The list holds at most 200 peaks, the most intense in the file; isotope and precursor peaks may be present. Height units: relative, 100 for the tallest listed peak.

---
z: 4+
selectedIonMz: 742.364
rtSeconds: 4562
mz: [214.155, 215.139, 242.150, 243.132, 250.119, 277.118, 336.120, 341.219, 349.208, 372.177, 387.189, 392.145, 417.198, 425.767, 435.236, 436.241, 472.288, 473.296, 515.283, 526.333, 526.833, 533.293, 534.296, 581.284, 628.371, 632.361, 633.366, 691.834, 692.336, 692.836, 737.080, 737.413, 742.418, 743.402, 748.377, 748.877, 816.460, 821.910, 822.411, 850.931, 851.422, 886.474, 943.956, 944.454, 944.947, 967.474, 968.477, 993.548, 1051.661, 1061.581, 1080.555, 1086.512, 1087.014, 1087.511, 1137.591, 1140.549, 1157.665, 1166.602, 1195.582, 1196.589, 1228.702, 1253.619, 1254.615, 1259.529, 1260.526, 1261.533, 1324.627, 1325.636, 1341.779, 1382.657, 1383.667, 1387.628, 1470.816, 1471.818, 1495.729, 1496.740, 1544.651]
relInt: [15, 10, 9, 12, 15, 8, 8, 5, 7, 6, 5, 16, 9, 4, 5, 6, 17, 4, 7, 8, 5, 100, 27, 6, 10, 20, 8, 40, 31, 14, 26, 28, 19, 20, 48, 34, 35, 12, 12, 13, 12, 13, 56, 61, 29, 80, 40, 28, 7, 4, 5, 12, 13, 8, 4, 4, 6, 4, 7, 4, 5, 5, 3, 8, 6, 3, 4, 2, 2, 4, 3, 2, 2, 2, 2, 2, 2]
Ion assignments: 349.208 -> y3 | 436.241 -> y4 | 533.293 -> y5 | 632.361 -> y6 | 967.474 -> y9 | 1080.555 -> y10 | 1195.582 -> y11 | 1324.627 -> y12 | 243.132 -> b2 | 372.177 -> b3 | 628.371 -> b5 | 1137.591 -> b10 | 1382.657 -> b12 | 691.834 -> b12++ | 748.377 -> b13++ | 821.910 -> b14++ | 1086.512 -> b19++ | 515.283 -> y5-H2O | 215.139 -> a2 | 277.118 -> int. FE | 336.120 -> int. GDY | 387.189 -> int. EEK | 392.145 -> int. FED | 534.296 -> y5 isotope | 633.366 -> y6 isotope | 692.336 -> b12++ isotope | 692.836 -> b12++ 2nd isotope | 748.877 -> b13++ isotope | 822.411 -> b14++ isotope | 968.477 -> y9 isotope | 1087.014 -> b19++ isotope | 1087.511 -> b19++ 2nd isotope | 1196.589 -> y11 isotope | 1325.636 -> y12 isotope | 1383.667 -> b12 isotope
Top candidate: LEEKKPPEADMNIFEDIGDYVPSTTK
Confidence: 0.99
Intensity explained: 55%; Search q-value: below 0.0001; Source protein: Protein Red (Ik, Q9Z1M8); Organism: Mus musculus; Measured neutral mass: 2965.427 Da; Residues the ladder does not order: L1-E2, P6-D10, M11-N12, G18-D19, T24-K26
Further peaks fit a co-eluting peptide: QLVDTTVELANKVGAAEIISR (3+, m/z 743.08): 242.150 -> b2 | 341.219 -> b3 | 816.460 -> y8 | 1157.665 -> y11 | 1228.702 -> y12 | 1341.779 -> y13

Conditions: The sample comes from Mus musculus. The sample: material: nuclear extract; extract: GFP-trap immunoprecipitate. Protein digestion was performed with trypsin. Instrument and fragmentation method: Q Exactive HF-X, HCD.